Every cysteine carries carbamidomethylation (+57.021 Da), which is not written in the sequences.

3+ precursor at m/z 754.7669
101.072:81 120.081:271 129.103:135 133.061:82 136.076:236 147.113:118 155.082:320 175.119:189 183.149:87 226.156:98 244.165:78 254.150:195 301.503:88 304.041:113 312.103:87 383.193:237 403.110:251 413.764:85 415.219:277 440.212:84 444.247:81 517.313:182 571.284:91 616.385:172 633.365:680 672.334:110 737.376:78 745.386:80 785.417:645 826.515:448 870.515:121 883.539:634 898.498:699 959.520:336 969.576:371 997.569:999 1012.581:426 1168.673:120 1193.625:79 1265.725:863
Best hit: LREGDTIIVPGVEGPIVTQIR, probability 0.99
PTMs: none; Calculated mass: 2261.2743 Da; Share of listed intensity explained: 74%; Cleavages seen: 12 of 20; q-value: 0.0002; Species: Gallus gallus; Measured neutral mass: 2261.279 Da; Residues whose order the peaks leave open: L1-D5, G11-V12, P15-I16, T18-I20
Labelled peaks:
* 101.07 = immonium Q
* 155.08 = int(PG)
* 175.12 = y1+
* 254.15 = int(VPG)
* 383.19 = int(PGVE)
* 413.76 = y7++
* 440.21 = int(PGVEG)
* 517.31 = y4+
* 571.28 = b5+
* 616.39 = y5+
* 633.37 = y12++
* 672.33 = b6+
* 785.42 = b7+
* 826.52 = y7+
* 883.54 = y8+
* 898.50 = b8+
* 969.58 = a9+
* 997.57 = b9+
* 1012.58 = y9+
* 1168.67 = y11+
* 1265.73 = y12+

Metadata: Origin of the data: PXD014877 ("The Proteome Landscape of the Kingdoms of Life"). Conditions of this sample: organism: Gallus gallus; fraction: high-pH fraction 7. Enzyme: trypsin. How were the spectra acquired? On Q Exactive, using HCD.